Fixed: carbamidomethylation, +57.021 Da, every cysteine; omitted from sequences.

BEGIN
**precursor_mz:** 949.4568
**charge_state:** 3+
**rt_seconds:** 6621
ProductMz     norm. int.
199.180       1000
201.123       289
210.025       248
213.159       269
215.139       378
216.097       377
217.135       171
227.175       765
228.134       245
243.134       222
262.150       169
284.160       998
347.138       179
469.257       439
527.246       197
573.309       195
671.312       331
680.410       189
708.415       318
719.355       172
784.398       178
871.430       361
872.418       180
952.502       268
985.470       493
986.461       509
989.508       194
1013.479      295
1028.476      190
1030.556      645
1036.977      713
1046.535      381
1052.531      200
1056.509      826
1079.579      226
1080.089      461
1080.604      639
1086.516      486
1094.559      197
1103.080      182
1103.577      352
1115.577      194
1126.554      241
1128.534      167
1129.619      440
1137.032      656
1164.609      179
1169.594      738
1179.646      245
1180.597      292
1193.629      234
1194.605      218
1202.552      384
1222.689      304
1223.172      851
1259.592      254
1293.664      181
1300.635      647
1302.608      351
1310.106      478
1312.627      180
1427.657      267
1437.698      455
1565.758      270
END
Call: LLTNMTVTNEYQHMLANSISDFFR with an M+1 precursor - highly likely, 90%
Modified residues: none; Chemical formula: C125H193N33O39S2; Monoisotopic mass: 2844.3575 Da; Backbone bonds with an ion: 17 of 23; Species: Homo sapiens; Observed mass: 2845.349 Da (M+1 peak)
Labelled peaks: 199.180 [a2+]; 1056.509 [y9+]; 227.175 [b2+]; 1169.594 [y10+]; 1036.977 [y17++]; 1137.032 [y19++]; 1300.635 [y11+]; 986.461 [y16++]; 985.470 [y8+]; 1086.516 [y18++]; 1310.106 [y22++]; 1437.698 [y12+]; 469.257 [y3+]; 1202.552 [y20++]; 215.139 [int. LT]; 216.097 [int. TN]; 871.430 [y7+]; 671.312 [y5+]; 201.123 [int. TV]; 1565.758 [y13+]; 1259.592 [y21++]; 573.309 [b5+]; 1028.476 [y17-NH3++]; 347.138 [int. TNM]; 784.398 [y6+]; 719.355 [y12++]; 1128.534 [y19-NH3++]

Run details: The sample was prepared from Homo sapiens. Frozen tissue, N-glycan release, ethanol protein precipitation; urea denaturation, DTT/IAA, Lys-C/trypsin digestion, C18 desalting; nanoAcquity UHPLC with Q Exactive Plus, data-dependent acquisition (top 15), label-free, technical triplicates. The proteins underwent trypsin digestion. MS2 fragmentation method: HCD.